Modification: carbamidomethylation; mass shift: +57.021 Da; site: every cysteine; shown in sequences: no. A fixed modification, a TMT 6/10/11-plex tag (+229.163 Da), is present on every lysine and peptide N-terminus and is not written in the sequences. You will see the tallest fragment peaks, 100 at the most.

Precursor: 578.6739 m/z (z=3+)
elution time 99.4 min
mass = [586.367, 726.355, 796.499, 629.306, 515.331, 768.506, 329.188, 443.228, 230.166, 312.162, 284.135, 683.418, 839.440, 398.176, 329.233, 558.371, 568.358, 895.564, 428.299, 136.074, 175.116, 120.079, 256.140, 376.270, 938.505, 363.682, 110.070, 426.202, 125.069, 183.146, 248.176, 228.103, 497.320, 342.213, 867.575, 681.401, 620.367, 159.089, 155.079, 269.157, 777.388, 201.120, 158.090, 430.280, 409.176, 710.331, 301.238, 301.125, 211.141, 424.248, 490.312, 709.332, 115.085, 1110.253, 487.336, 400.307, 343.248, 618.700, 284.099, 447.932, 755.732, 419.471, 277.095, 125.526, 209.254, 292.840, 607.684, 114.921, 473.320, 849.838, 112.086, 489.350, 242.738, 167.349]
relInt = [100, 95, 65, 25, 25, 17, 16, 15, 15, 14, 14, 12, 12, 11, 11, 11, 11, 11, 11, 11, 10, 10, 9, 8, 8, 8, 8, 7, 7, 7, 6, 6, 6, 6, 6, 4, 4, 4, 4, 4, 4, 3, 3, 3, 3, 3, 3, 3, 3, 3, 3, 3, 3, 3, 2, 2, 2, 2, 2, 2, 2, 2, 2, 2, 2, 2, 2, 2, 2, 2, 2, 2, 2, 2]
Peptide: VVSAPLVLPWNPGR (99%)
Modified residues: only the fixed ones; Chemical formula: C79[13C]4H133N20[15N]O19; Precursor error: -11.1 ppm; Share of listed intensity explained: 81%; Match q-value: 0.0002; From protein: Leucine rich repeat protein 2, neuronal (Lrrn2, Q6PHP6); Position in protein: 681-694
What each peak is: 175.12 = y1; 329.19 = y3; 443.23 = y4; 629.31 = y5; 726.36 = y6; 363.68 = y6++; 839.44 = y7; 938.51 = y8; 329.23 = b1; 428.30 = b2; 515.33 = b3; 586.37 = b4; 683.42 = b5; 796.50 = b6; 895.56 = b7; 158.09 = y1-NH3; 312.16 = y3-NH3; 426.20 = y4-NH3; 709.33 = y6-NH3; 497.32 = b3-H2O; 568.36 = b4-H2O; 301.24 = a1; 400.31 = a2; 487.34 = a3; 558.37 = a4; 768.51 = a6; 867.58 = a7; 155.08 = internal PG; 183.15 = internal PL-CO; 211.14 = internal PL; 256.14 = internal PW-CO; 284.14 = internal PW; 301.13 = internal WN; 398.18 = internal PWN; 112.09 = imm(R-NH3); 159.09 = imm(W); 230.17 = cleaved tag

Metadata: The sample material stems from Mus musculus. Experimental condition: run type: fraction series; material: striatum; mixed conditions: vehicle + L-dopa and sitagliptin + L-dopa; fraction: fraction 07. The peptides come from proteins digested with trypsin. The measurements used Orbitrap Exploris 240 as the mass spectrometer and HCD for fragmentation.